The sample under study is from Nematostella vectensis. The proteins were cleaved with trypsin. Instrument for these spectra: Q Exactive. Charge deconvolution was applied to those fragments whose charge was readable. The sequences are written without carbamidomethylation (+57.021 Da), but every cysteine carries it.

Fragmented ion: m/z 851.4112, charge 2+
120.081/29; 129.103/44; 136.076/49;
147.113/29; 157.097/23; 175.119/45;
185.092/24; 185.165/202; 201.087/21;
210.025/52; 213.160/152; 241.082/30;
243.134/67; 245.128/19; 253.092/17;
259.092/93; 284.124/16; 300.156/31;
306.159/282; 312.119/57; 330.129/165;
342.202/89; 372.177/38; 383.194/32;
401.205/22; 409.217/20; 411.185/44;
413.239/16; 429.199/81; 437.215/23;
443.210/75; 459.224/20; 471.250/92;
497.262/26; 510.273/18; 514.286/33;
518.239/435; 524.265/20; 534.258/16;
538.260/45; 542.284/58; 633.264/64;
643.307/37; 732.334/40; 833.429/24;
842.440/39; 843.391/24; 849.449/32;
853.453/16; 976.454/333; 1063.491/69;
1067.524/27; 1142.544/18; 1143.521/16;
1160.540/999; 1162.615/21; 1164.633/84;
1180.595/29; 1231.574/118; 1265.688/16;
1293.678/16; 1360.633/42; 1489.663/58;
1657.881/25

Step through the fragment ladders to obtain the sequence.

The neutral mass calculated from the precursor m/z 851.4112 and charge 2+ is 1700.808 Da.

y ions read from the C-terminal end; the starting point is water plus a proton (19.018):
y1 175.119: +156.101 = R
y2 306.159: +131.040 = M
y4 518.239: +212.080 = a gap that could be D + P
y5 633.264: +115.025 = D
y6 732.334: +99.070 = V
y8 976.454: +244.120 = a gap that could be F + P, or L/I + M
y9 1063.491: +87.037 = S
y10 1160.540: +97.049 = P
y11 1231.574: +71.034 = A
y13 1489.663: +258.089 = a gap consistent with E + E
Taking the last y ion from MH+ leaves 212.15 = a gap that could be L/I + V

b ladder, read from the N-terminal end, beginning with a proton (1.007):
b2 213.160: +212.153 = a gap that could be L/I + V
b3 342.202: +129.042 = E
b4 471.250: +129.048 = E
b5 542.284: +71.034 = A

That gives (212.153 Da)EEAPS(244.120 Da)VD(212.080 Da)MR; these steps do not settle the rest.

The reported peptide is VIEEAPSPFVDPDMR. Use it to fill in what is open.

Gap 212.153 -> VI (212.152)
Gap 244.120 -> PF (244.121)
Gap 212.080 -> PD (212.080)
Total: 1700.808 Da calculated, 1700.808 Da from the precursor.

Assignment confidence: very high, 99%
Annotation:
175.119: y1
306.159: y2
518.239: y4
633.264: y5
732.334: y6
976.454: y8
1063.491: y9
1160.540: y10
1231.574: y11
1489.663: y13
213.160: b2
342.202: b3
471.250: b4
542.284: b5
1143.521: y10-NH3
185.165: a2
514.286: a5
157.097: int. PS-CO
185.092: int. PS
201.087: int. EA
241.082: int. EE-H2O
243.134: int. IE
245.128: int. PF
259.092: int. EE
312.119: int. EEA-H2O
330.129: int. EEA
372.177: int. IEE
459.224: int. PFVD
643.307: int. PSPFVD
120.081: imm. F